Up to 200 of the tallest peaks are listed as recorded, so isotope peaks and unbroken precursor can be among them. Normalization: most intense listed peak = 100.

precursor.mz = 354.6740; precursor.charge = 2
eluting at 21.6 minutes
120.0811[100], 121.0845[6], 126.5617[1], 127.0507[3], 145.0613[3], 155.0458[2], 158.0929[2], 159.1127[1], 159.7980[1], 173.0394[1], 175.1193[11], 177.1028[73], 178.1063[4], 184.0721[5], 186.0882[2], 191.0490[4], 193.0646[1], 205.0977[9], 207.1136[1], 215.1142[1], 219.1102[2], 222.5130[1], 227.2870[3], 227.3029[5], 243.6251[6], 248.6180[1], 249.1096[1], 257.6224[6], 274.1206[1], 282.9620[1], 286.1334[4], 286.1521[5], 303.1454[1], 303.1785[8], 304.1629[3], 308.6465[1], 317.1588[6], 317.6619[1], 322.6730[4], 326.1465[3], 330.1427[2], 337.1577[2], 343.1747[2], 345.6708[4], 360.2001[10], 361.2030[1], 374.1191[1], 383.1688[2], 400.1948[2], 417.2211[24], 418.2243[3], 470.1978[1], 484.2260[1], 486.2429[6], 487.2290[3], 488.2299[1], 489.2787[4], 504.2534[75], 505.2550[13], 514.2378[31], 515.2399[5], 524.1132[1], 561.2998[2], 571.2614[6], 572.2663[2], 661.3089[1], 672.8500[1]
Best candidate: GFSGGQR
Estimated confidence: 0.99
Monoisotopic mass: 707.3351 Da; Precursor error: -2.3 ppm; Bond coverage: 5 of 6; Observed mass: 707.333 Da; Stretches of unproven order: G1-F2
Fragment ions: 120.08: immonium F | 121.08: immonium F M+1 | 127.05: internal SG-H2O | 145.06: internal SG | 158.09: y1-NH3 | 175.12: y1 | 177.10: a2 | 178.11: a2 M+1 | 186.09: internal GQ | 205.10: b2 | 243.63: y5-H2O^2 | 274.12: b3-H2O | 286.15: y2-NH3 | 303.18: y2 | 317.16: y6-H2O^2 | 317.66: y6-H2O^2 M+1 | 330.14: internal SGGQ | 343.17: y3-NH3 | 345.67: parent-H2O^2 | 360.20: y3 | 361.20: y3 M+1 | 400.19: y4-NH3 | 417.22: y4 | 418.22: y4 M+1 | 486.24: y5-H2O | 487.23: y5-NH3 | 488.23: y5-NH3 M+1 | 504.25: y5 | 505.26: y5 M+1

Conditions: The biological material was derived from Arabidopsis thaliana. Conditions of this sample: strain: Col-0; material: seedlings, 7-day-old; extract: streptavidin pull-down of biotinylated proteins, on-bead trypsin digest. Peptides were produced with trypsin as the protease. Acquisition details: instrument Orbitrap Exploris 480, fragmentation HCD.